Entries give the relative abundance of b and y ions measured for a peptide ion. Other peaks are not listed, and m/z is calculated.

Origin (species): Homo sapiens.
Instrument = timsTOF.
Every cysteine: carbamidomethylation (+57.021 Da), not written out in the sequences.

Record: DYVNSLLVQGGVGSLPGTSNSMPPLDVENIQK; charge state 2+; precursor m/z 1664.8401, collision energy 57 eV
502.298 33 y4
631.341 48 y5
730.409 40 y6
904.477 71 b8
1032.536 53 b9
1152.626 100 y10
1245.647 32 b12
1283.666 25 y11
1502.785 42 b15

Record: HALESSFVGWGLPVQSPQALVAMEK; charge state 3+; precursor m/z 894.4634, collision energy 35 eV
276.155 13 y2
322.187 18 b3
386.685 30 b7++
407.196 17 y3
436.219 23 b8++
451.230 17 b4
464.730 12 b9++
478.233 19 y4
493.771 32 y9++
537.287 22 y10++
538.262 10 b5
557.769 73 b10++
577.301 21 y5
586.280 100 b11++
601.316 10 y11++
625.294 14 b6
642.822 29 b12++
650.850 16 y12++
690.385 14 y6
691.349 18 b13++
699.376 82 y13++
740.883 13 b14++
755.919 23 y14++
761.423 13 y7
772.362 18 b7
784.429 22 y15++
804.912 21 b15++
848.428 13 b16++
871.431 12 b8
877.469 23 y16++
889.481 13 y8
905.980 15 y17++
928.452 12 b9
955.514 10 y18++
986.534 17 y9
996.502 14 b19++
1029.048 16 y19++
1053.044 26 b20++
1073.566 15 y10
1102.579 24 b21++
1114.532 15 b10
1138.097 9 b22++
1171.553 37 b11
1180.601 7 y22++
1201.625 5 y11
1203.617 8 b23++
1237.143 27 y23++
1284.637 21 b12
1300.693 14 y12
1397.746 29 y13
1480.758 7 b14
1695.849 8 b16

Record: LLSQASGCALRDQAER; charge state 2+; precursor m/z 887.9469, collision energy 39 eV
227.175 54 b2
314.207 100 b3
618.284 34 y5
774.385 78 y6
887.469 80 y7
888.424 78 b9
1461.686 50 y13
1548.718 29 y14

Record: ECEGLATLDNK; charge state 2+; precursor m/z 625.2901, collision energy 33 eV
261.156 100 y2
290.081 42 b2
376.183 51 y3
476.145 75 b4
489.267 37 y4
590.314 42 y5
661.352 62 y6
774.436 49 y7
831.457 81 y8
960.500 26 y9

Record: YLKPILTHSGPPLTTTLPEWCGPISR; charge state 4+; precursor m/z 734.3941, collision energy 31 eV
262.151 18 y2
405.250 33 b3
438.213 27 y7++
472.288 25 y4
502.302 30 b4
529.309 46 y5
551.261 100 y9++
555.819 47 b10++
604.345 58 b11++
607.803 59 y10++
658.327 44 y11++
689.340 37 y6
709.414 72 b13++
759.938 43 b14++
810.461 30 b15++
829.518 28 b7
860.985 38 b16++
875.419 32 y7
917.527 51 b17++
966.577 34 b8
984.996 39 y18++
1004.462 16 y8
1030.575 8 b19++
1101.515 26 y9
1214.599 9 y10

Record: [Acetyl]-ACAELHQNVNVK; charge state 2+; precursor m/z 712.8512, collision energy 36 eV
274.086 66 b2
345.123 47 b3
360.224 86 y3
474.165 53 b4
573.336 100 y5
587.249 59 b5
701.394 50 y6
724.308 50 b6
838.453 51 y7
852.367 39 b7
951.537 54 y8
966.410 41 b8
1065.478 59 b9
1080.580 26 y9
1151.617 35 y10
1179.521 26 b10
1278.590 29 b11

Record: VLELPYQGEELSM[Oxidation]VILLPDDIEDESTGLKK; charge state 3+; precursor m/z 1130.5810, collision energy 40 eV
342.202 81 b3
455.286 55 b4
552.339 44 b5
715.403 64 b6
723.852 99 y13++
780.394 48 y14++
836.936 54 y15++
843.461 39 b7
893.478 91 y16++
1119.589 70 y10
1158.568 100 b10
1274.141 44 y23++
1338.170 36 y24++
1349.643 52 y12
1419.702 31 y25++
1468.228 31 y26++
1524.770 47 y27++
1589.292 29 y28++

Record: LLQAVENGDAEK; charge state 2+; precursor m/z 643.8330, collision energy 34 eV
227.175 48 b2
276.155 41 y2
355.234 20 b3
426.271 45 b4
519.241 21 y5
633.284 44 y6
762.326 100 y7
768.425 29 b7
861.395 24 y8
932.432 62 y9
1060.491 21 y10
1173.575 56 y11

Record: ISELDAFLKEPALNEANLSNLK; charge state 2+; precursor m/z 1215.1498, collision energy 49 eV
574.356 78 y5
889.467 100 b8
1017.562 97 b9
1146.604 40 b10
1283.695 43 y12
1412.738 36 y13
1541.821 48 b14

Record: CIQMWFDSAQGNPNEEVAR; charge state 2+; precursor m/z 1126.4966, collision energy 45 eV
345.224 27 y3
402.181 43 b3
474.267 61 y4
533.221 39 b4
719.300 100 b5
814.405 31 y7
866.369 19 b6
928.448 44 y8
981.396 22 b7
985.470 70 y9
1113.528 66 y10
1139.465 15 b9
1184.565 34 y11
1267.523 27 b10
1271.597 21 y12
1324.545 27 b11
1386.624 26 y13
1438.588 23 b12
1533.693 36 y14

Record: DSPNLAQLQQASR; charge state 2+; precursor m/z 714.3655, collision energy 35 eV
262.151 50 y2
300.119 13 b3
333.188 36 y3
414.162 27 b4
461.247 20 y4
527.246 55 b5
589.305 56 y5
598.283 35 b6
702.389 100 y6
726.342 33 b7
830.448 32 y7
839.426 31 b8
901.485 35 y8
967.484 14 b9
1014.569 73 y9
1128.612 54 y10
1225.665 58 y11

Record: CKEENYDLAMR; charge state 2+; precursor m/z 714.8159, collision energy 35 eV
289.133 56 b2
377.197 100 y3
418.175 62 b3
490.281 87 y4
547.218 76 b4
605.308 51 y5
661.261 40 b5
768.371 77 y6
824.324 67 b6
882.414 49 y7
939.351 82 b7
1011.456 40 y8
1052.435 47 b8
1123.472 36 b9
1140.499 37 y9
1254.513 47 b10

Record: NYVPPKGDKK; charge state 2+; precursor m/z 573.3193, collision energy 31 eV
275.208 49 y2
278.114 33 b2
377.182 100 b3
447.256 26 y4
575.351 12 y5
672.404 59 y6
699.382 23 b6
756.404 34 b7
769.457 94 y7
868.525 52 y8
871.431 32 b8
999.526 29 b9
1031.588 29 y9